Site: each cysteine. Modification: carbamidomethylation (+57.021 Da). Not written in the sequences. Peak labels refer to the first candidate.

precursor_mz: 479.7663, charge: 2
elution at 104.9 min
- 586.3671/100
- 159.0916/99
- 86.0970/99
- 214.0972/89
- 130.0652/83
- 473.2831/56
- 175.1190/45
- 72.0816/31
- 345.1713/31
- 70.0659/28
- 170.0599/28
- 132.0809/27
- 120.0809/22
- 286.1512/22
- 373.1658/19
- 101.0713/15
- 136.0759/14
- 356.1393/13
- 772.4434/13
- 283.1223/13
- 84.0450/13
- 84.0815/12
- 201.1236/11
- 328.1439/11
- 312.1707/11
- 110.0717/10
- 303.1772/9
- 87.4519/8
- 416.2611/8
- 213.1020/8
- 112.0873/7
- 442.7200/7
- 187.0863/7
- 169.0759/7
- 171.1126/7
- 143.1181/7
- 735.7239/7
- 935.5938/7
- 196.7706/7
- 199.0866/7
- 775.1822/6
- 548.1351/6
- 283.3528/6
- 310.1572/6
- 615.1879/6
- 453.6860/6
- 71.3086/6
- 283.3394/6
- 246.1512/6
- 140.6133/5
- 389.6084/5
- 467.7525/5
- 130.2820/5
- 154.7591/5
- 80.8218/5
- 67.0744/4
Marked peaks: y1 +R 175.1190, y2 +Q 303.1772, y3 +L 416.2611, y4 +G 473.2831, y5 +L 586.3671, y6 +W 772.4434, b2 +WW 373.1658, y2-NH3 286.1512, a2 345.1713, int. LG-CO 143.1181, int. LG 171.1126, Imm-Q-NH3 84.0450, Imm-L/I 86.0970, Imm-Q 101.0713, Imm-R-NH3 112.0873, Imm-W 159.0916
Possible sequences:
* WWLGLQR (0.99)
PTMs: none
Chemical formula: C47H67N13O9
Precursor error: -0.4 ppm
Explained intensity: 50%
Bonds covered: 6 of 6
Neutral mass: 957.518 Da

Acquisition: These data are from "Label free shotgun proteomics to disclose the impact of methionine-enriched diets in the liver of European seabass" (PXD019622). The analysed material came from Dicentrarchus labrax. Experimental condition: material: liver; time: 85 days of feeding. Proteins were subjected to digestion with trypsin. Run on Q Exactive.